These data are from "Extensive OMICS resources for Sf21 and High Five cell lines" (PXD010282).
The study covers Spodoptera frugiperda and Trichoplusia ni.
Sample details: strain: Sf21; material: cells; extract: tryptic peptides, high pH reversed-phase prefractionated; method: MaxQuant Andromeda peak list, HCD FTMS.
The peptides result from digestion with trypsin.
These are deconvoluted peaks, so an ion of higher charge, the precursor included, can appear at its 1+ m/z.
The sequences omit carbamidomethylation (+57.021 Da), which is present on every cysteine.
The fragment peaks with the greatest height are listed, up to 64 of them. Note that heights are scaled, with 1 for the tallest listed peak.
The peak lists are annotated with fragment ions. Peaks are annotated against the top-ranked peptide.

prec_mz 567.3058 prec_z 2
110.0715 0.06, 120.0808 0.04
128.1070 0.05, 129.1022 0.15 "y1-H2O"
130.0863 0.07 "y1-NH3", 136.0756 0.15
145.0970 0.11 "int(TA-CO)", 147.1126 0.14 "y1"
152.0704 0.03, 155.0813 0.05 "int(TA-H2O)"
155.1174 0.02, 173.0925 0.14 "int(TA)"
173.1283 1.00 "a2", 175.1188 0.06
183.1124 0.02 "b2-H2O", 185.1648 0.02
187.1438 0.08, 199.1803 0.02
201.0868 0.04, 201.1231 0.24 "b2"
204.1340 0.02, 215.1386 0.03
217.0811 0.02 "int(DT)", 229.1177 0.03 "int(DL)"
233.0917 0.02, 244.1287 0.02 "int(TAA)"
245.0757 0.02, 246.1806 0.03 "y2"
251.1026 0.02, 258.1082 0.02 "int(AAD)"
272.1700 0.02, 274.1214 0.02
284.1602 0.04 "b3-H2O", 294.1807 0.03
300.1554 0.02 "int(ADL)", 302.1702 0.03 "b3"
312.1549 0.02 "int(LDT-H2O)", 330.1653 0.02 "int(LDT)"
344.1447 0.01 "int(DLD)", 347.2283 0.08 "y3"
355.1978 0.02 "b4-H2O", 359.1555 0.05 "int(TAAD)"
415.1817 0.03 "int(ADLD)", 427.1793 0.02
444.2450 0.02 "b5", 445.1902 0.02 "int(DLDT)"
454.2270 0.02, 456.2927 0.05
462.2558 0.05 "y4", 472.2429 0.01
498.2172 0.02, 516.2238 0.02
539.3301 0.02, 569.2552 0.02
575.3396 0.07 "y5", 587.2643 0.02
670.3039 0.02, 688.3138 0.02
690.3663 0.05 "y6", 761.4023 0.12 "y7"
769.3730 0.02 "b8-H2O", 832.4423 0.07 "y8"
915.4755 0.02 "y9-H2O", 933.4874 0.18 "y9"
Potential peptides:
1) TVTAADLDTVK (prob. 99%)
Chemical formula: C48H84N12O19
Theoretical neutral mass: 1132.5976 Da
Bond coverage: 9 of 10
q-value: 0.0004
Specificity: one end was not made by the enzyme